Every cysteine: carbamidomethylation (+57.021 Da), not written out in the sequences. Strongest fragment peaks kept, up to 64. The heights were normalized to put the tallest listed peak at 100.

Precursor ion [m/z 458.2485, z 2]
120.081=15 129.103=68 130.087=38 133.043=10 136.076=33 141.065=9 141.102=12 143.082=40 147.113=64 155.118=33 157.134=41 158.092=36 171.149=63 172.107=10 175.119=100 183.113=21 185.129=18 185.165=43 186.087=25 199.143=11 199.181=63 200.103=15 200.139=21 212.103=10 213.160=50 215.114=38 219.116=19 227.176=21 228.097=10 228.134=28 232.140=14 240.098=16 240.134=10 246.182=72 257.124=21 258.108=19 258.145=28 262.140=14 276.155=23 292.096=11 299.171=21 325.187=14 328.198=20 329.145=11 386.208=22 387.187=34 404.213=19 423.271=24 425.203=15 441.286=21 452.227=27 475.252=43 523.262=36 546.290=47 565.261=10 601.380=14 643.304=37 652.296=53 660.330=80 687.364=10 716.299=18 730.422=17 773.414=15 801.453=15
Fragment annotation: 147.113 is y1 +K; 276.155 is y2 +E; 404.213 is y3 +Q; 475.252 is y4 +A; 546.290 is y5 +A; 660.330 is y6 +N; 773.414 is y7 +L; 143.082 is b2 +AA; 129.103 is y1-H2O; 130.087 is y1-NH3; 258.145 is y2-H2O; 386.208 is y3-H2O; 387.187 is y3-NH3; 643.304 is y6-NH3; 257.124 is int(NAA); 299.171 is int(ALN); 329.145 is int(AQE)
Likeliest peptide: AALNAAQEK
P(correct): 99%
Alternatives: none in contention
PTMs: none; Calculated monoisotopic mass: 914.4821 Da; Mass error: +0.3 ppm; Share of listed intensity explained: 34%; Backbone bonds with an ion: 7 of 8; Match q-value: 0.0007; Protein match: Metal resistance protein (PMI0440, B4EV21); Species: Proteus mirabilis; Termini: one end was not made by the enzyme; Order not fixed by the main ion series: none

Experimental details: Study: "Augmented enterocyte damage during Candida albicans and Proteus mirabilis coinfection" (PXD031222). The study covers Candida albicans and Proteus mirabilis HI4320. The enzyme used for digestion was trypsin. Instrument | Q Exactive HF.